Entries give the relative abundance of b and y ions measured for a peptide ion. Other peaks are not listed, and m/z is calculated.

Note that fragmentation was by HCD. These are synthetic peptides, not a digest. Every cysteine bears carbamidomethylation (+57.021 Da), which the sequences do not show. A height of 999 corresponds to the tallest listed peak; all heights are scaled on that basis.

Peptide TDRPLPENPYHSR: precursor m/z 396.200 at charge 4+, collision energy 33
m/z 175.1190 RelativeIntensity 342 annotation y1
m/z 187.0951 RelativeIntensity 101 annotation b3^2
m/z 200.1086 RelativeIntensity 92 annotation y3^2
m/z 217.0819 RelativeIntensity 47 annotation b2
m/z 235.6215 RelativeIntensity 25 annotation b4^2
m/z 262.1510 RelativeIntensity 256 annotation y2
m/z 281.6403 RelativeIntensity 30 annotation y4^2
m/z 292.1635 RelativeIntensity 15 annotation b5^2
m/z 330.1666 RelativeIntensity 316 annotation y5^2
m/z 333.8263 RelativeIntensity 40 annotation y8^3
m/z 340.6899 RelativeIntensity 17 annotation b6^2
m/z 373.1830 RelativeIntensity 613 annotation b3
m/z 387.1881 RelativeIntensity 45 annotation y6^2
m/z 399.2099 RelativeIntensity 689 annotation y3
m/z 451.7094 RelativeIntensity 19 annotation y7^2
m/z 470.2358 RelativeIntensity 170 annotation b4
m/z 500.2358 RelativeIntensity 96 annotation y8^2
m/z 562.2732 RelativeIntensity 358 annotation y4
m/z 583.3198 RelativeIntensity 329 annotation b5
m/z 659.3260 RelativeIntensity 999 annotation y5
m/z 680.3726 RelativeIntensity 44 annotation b6
m/z 773.3689 RelativeIntensity 425 annotation y6
m/z 809.4152 RelativeIntensity 50 annotation b7
m/z 902.4115 RelativeIntensity 290 annotation y7
m/z 923.4581 RelativeIntensity 24 annotation b8

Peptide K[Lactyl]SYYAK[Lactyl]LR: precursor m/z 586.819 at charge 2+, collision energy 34
m/z 175.1190 RelativeIntensity 942 annotation y1
m/z 288.1554 RelativeIntensity 130 annotation b2
m/z 288.2030 RelativeIntensity 257 annotation y2
m/z 451.2187 RelativeIntensity 177 annotation b3
m/z 486.7611 RelativeIntensity 189 annotation y7^2
m/z 488.3191 RelativeIntensity 180 annotation y3
m/z 559.3562 RelativeIntensity 310 annotation y4
m/z 722.4196 RelativeIntensity 674 annotation y5
m/z 885.4828 RelativeIntensity 702 annotation y6
m/z 972.5149 RelativeIntensity 999 annotation y7

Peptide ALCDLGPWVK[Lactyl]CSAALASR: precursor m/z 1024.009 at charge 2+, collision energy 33
m/z 175.1190 RelativeIntensity 170 annotation y1
m/z 185.1284 RelativeIntensity 27 annotation b2
m/z 630.2916 RelativeIntensity 86 annotation b6
m/z 730.3391 RelativeIntensity 55 annotation b12^2
m/z 737.8772 RelativeIntensity 310 annotation y13^2
m/z 931.9480 RelativeIntensity 63 annotation y16^2
m/z 1474.7471 RelativeIntensity 999 annotation y13
m/z 1862.8888 RelativeIntensity 49 annotation y16

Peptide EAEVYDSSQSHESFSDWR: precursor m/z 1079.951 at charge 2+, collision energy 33
m/z 175.1190 RelativeIntensity 232 annotation y1
m/z 201.0870 RelativeIntensity 175 annotation b2
m/z 330.1296 RelativeIntensity 360 annotation b3
m/z 361.1983 RelativeIntensity 999 annotation y2
m/z 429.1980 RelativeIntensity 74 annotation b4
m/z 797.3577 RelativeIntensity 221 annotation y6
m/z 926.4003 RelativeIntensity 114 annotation y7
m/z 1150.4912 RelativeIntensity 190 annotation y9
m/z 1452.6139 RelativeIntensity 104 annotation y12
m/z 1567.6407 RelativeIntensity 90 annotation y13
m/z 1730.7041 RelativeIntensity 139 annotation y14

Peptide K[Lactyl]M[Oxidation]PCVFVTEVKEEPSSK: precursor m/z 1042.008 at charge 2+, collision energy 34
m/z 147.1128 RelativeIntensity 409 annotation y1
m/z 234.1448 RelativeIntensity 999 annotation y2
m/z 348.1588 RelativeIntensity 139 annotation b2
m/z 851.3790 RelativeIntensity 424 annotation b6

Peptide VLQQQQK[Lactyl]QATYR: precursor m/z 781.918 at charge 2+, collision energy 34
m/z 175.1190 RelativeIntensity 496 annotation y1
m/z 213.1598 RelativeIntensity 328 annotation b2
m/z 338.1823 RelativeIntensity 363 annotation y2
m/z 341.2183 RelativeIntensity 256 annotation b3
m/z 439.2299 RelativeIntensity 495 annotation y3
m/z 469.2769 RelativeIntensity 63 annotation b4
m/z 510.2671 RelativeIntensity 545 annotation y4
m/z 597.3355 RelativeIntensity 89 annotation b5
m/z 638.3256 RelativeIntensity 768 annotation y5
m/z 838.4418 RelativeIntensity 833 annotation y6
m/z 966.5003 RelativeIntensity 994 annotation y7
m/z 1094.5588 RelativeIntensity 999 annotation y8
m/z 1222.6174 RelativeIntensity 977 annotation y9
m/z 1350.6760 RelativeIntensity 479 annotation y10

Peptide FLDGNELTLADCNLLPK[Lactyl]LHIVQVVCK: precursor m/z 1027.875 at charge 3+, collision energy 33
m/z 147.1128 RelativeIntensity 480 annotation y1
m/z 261.1598 RelativeIntensity 999 annotation b2
m/z 376.1867 RelativeIntensity 537 annotation b3
m/z 433.2082 RelativeIntensity 155 annotation b4
m/z 547.2511 RelativeIntensity 266 annotation b5
m/z 676.2937 RelativeIntensity 891 annotation b6
m/z 789.3777 RelativeIntensity 432 annotation b7
m/z 890.4254 RelativeIntensity 215 annotation b8
m/z 1003.5095 RelativeIntensity 197 annotation b9
m/z 1004.5396 RelativeIntensity 248 annotation y16^2
m/z 1074.5466 RelativeIntensity 133 annotation b10
m/z 1189.5735 RelativeIntensity 93 annotation b11
m/z 1388.2411 RelativeIntensity 289 annotation b24^2
m/z 1411.2329 RelativeIntensity 116 annotation y24^2
m/z 1893.0449 RelativeIntensity 148 annotation y15
m/z 2008.0718 RelativeIntensity 103 annotation y16

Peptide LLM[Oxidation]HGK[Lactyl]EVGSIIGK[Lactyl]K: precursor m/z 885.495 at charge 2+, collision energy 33
m/z 147.1128 RelativeIntensity 769 annotation y1
m/z 227.1754 RelativeIntensity 392 annotation b2
m/z 347.2289 RelativeIntensity 430 annotation y2
m/z 374.2108 RelativeIntensity 210 annotation b3
m/z 404.2504 RelativeIntensity 990 annotation y3
m/z 517.3344 RelativeIntensity 497 annotation y4
m/z 698.8934 RelativeIntensity 954 annotation y12^2
m/z 772.4111 RelativeIntensity 465 annotation y13^2
m/z 774.4720 RelativeIntensity 419 annotation y7
m/z 873.5404 RelativeIntensity 334 annotation y8
m/z 897.4499 RelativeIntensity 246 annotation b7
m/z 996.5182 RelativeIntensity 260 annotation b8
m/z 1002.5830 RelativeIntensity 367 annotation y9
m/z 1140.5718 RelativeIntensity 212 annotation b10
m/z 1202.6991 RelativeIntensity 239 annotation y10
m/z 1253.6559 RelativeIntensity 181 annotation b11
m/z 1259.7206 RelativeIntensity 999 annotation y11
m/z 1366.7399 RelativeIntensity 327 annotation b12
m/z 1396.7794 RelativeIntensity 317 annotation y12

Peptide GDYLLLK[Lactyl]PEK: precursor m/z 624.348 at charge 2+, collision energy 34
m/z 147.1128 RelativeIntensity 240 annotation y1
m/z 173.0557 RelativeIntensity 93 annotation b2
m/z 276.1554 RelativeIntensity 75 annotation y2
m/z 336.1190 RelativeIntensity 411 annotation b3
m/z 373.2082 RelativeIntensity 999 annotation y3
m/z 449.2031 RelativeIntensity 133 annotation b4
m/z 562.2871 RelativeIntensity 44 annotation b5
m/z 573.3243 RelativeIntensity 360 annotation y4
m/z 686.4083 RelativeIntensity 284 annotation y5
m/z 799.4924 RelativeIntensity 443 annotation y6
m/z 912.5764 RelativeIntensity 157 annotation y7